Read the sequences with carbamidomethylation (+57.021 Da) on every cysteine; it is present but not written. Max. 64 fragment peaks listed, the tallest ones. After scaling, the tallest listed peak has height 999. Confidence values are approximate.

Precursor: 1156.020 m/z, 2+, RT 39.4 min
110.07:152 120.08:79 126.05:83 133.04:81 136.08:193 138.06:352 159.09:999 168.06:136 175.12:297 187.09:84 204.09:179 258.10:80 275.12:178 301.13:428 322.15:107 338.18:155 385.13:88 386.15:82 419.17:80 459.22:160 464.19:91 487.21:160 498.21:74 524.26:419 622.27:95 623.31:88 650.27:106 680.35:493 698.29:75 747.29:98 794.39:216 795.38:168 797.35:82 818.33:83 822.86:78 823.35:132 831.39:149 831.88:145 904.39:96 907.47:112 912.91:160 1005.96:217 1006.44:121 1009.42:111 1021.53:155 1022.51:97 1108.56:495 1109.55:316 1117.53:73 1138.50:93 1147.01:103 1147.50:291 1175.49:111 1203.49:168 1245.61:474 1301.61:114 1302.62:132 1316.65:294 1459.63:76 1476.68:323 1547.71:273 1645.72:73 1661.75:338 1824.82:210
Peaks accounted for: [(159.09, "imm. W"), (1108.56, "y9"), (680.35, "y5"), (1245.61, "y10"), (301.13, "b3"), (524.26, "y3"), (1661.75, "y14"), (1476.68, "y12"), (175.12, "y1"), (1316.65, "y11"), (1147.50, "precursor-NH3^2"), (1547.71, "y13"), (1005.96, "y16^2"), (794.39, "y6"), (1824.82, "y15"), (136.08, "imm. Y"), (1203.49, "b10"), (912.91, "y15^2"), (487.21, "b4"), (459.22, "a4"), (338.18, "y2"), (1021.53, "y8"), (110.07, "imm. H"), (831.39, "y14^2"), (907.47, "y7"), (1175.49, "a10"), (650.27, "b5"), (1147.01, "precursor-H2O^2"), (747.29, "b6-NH3"), (904.39, "y15-NH3^2"), (622.27, "a5"), (464.19, "int WYN"), (623.31, "y10^2"), (818.33, "b7-NH3"), (133.04, "imm. C(cam)"), (822.86, "y14-NH3^2")]
Possible peptides: {"GGWWYNACAHSNLNGVWYR": "99%"}
Modifications: only the fixed ones | Formula: C106H139N31O27S | Calculated monoisotopic mass: 2310.0177 Da | Intensity explained: 71% | Backbone bonds with an ion: 15 of 18 | Stretches of unproven order: G1-W3, G15-V16

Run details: The specimen is from Homo sapiens. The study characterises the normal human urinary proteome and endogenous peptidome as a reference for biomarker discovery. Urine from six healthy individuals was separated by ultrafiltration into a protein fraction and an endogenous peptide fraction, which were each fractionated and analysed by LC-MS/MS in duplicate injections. Sample details: material: urine; clinical group: healthy; extract: protein fraction (ultrafiltration retentate, digested); fraction: fraction 7-9; method: LC-MS/MS, Q Exactive. Fragmented using HCD.